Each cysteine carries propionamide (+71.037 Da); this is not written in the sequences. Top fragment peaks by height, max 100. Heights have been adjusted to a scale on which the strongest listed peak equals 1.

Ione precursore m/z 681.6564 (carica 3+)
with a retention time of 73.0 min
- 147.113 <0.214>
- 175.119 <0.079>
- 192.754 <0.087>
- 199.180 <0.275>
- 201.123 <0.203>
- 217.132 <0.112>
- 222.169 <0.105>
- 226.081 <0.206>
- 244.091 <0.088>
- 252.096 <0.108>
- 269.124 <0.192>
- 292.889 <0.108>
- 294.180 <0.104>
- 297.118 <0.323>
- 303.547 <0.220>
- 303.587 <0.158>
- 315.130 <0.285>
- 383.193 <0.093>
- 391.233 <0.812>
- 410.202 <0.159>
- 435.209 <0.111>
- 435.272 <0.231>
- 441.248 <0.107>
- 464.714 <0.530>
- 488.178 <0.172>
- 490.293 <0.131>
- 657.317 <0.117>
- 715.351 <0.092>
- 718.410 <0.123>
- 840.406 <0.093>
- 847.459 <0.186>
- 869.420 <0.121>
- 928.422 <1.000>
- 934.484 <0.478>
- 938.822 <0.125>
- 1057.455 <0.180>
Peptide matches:
- LIQNMDATVEPCTDFFK (90%)
Elemental formula: C90H139N21O29S2
Precursor mass error: -0.7 ppm
Intensity explained: 38%
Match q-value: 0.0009
Order not fixed by the main ion series: L1-D6, A7-V9, P11-C12, T13-D14
Labelled peaks:
* 147.113 = y1
* 199.180 = a2
* 294.180 = y2
* 441.248 = y3
* 464.714 = y7^2+
* 488.178 = internal PCTD
* 657.317 = y5
* 715.351 = b6
* 869.420 = b8-H2O
* 928.422 = y7
* 1057.455 = y8
Apparently also in the isolation window: ENALSELDVPFK (2+), giving b2 244.091, b3 315.130, y3 391.233, y6 718.410, y7 847.459, y8 934.484

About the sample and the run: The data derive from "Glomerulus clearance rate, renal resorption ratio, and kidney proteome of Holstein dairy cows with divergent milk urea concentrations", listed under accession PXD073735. Derived from Bos taurus. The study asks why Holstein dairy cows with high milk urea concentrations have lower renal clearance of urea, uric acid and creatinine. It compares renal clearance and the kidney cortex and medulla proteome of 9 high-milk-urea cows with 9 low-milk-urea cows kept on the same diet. Sample details: strain: German Holstein; material: kidney cortex and medulla; medium: total mixed ration, 15% crude protein. The sample was digested using trypsin. Instrument: Q Exactive HF.